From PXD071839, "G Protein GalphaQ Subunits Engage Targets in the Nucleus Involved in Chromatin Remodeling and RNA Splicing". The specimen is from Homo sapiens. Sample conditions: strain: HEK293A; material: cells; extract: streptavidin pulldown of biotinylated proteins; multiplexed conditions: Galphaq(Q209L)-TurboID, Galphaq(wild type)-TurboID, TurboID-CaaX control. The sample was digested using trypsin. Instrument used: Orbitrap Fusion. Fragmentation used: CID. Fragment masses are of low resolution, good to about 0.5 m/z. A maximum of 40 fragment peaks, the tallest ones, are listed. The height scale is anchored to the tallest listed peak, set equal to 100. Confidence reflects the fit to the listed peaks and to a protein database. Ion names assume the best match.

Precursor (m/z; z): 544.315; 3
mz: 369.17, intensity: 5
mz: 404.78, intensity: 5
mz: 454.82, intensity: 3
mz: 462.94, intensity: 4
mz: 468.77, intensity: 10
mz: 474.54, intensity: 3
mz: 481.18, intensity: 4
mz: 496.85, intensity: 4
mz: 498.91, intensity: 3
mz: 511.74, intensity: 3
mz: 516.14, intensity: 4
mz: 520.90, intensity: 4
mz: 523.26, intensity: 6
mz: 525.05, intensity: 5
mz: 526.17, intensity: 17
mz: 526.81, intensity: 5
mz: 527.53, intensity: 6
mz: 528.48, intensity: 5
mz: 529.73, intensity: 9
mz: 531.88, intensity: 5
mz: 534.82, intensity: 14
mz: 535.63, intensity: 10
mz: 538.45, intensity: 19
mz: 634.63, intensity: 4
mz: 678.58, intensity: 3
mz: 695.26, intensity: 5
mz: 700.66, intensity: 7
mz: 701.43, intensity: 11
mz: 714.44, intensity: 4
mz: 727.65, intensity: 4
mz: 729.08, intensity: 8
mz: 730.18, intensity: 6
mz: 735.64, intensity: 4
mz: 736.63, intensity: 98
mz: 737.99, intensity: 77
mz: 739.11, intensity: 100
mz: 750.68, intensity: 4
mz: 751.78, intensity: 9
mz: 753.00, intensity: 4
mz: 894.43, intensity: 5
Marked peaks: 695.26 = y7, 894.43 = y9, 468.77 = b3^2, 678.58 = b8^2, 729.08 = b9^2, 538.45 = precursor-H2O^3
Suggested sequence: [TMTpro]-K[TMTpro]AQGSTSSTR [secure, 98%]
Modified residues: a TMTpro tag on the N-terminus and a TMTpro tag on K1 | Monoisotopic mass: 1629.9295 Da | Matched intensity: 10% | Source protein: Tyrosine-protein phosphatase non-receptor type substrate 1 (SIRPA, P78324) | Organism: Homo sapiens | Order not shown by the fragments: A2-Q3, G4-S8